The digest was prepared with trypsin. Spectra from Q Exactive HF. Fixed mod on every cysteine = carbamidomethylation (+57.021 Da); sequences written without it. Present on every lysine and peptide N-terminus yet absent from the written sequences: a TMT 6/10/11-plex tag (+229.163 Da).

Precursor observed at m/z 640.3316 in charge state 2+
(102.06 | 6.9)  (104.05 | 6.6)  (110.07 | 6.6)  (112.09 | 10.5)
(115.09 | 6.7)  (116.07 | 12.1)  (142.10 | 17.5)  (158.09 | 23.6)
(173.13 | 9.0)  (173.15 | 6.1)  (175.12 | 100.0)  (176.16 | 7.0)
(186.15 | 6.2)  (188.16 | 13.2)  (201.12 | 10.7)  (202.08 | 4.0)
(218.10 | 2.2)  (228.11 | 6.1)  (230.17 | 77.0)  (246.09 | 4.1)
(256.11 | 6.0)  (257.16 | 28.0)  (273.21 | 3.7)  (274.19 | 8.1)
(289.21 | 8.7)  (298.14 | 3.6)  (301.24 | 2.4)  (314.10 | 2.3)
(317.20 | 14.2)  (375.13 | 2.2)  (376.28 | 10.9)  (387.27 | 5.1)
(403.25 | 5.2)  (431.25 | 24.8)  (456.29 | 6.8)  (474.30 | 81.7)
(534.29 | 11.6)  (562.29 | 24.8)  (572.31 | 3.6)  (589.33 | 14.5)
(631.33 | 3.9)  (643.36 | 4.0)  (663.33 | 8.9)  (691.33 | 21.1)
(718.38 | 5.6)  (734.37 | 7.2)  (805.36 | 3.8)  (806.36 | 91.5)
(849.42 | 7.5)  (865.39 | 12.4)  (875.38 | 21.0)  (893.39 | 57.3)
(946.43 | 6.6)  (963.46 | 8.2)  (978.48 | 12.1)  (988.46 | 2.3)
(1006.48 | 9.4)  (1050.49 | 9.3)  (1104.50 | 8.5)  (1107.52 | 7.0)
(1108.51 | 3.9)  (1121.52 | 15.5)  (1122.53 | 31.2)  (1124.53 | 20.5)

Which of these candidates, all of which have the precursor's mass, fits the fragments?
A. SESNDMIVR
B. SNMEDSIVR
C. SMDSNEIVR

(B)
b and y ions matched to peaks: 7 for A, 15 for B and 7 for C.

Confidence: 99%
Fragment ions: imm(E) 102.06; imm(M) 104.05; imm(R-NH3) 112.09; y1-NH3 158.09; int SI-CO 173.13; y1 175.12; int SI 201.12; int NM-CO 218.10; whole tag 230.17; int NM 246.09; y2-NH3 257.16; y2 274.19; a1 289.21; b1 317.20; int NME 375.13; y3 387.27; a2 403.25; b2 431.25; y4-H2O 456.29; y4 474.30; a3 534.29; b3 562.29; y5-NH3 572.31; y5 589.33; prec-H2O²⁺ 631.33; a4 663.33; b4 691.33; y6 718.38; b5 806.36; y7 849.42; a6 865.39; b6-H2O 875.38; b6 893.39; y8-NH3 946.43; y8 963.46; a7 978.48; b7-H2O 988.46; b7 1006.48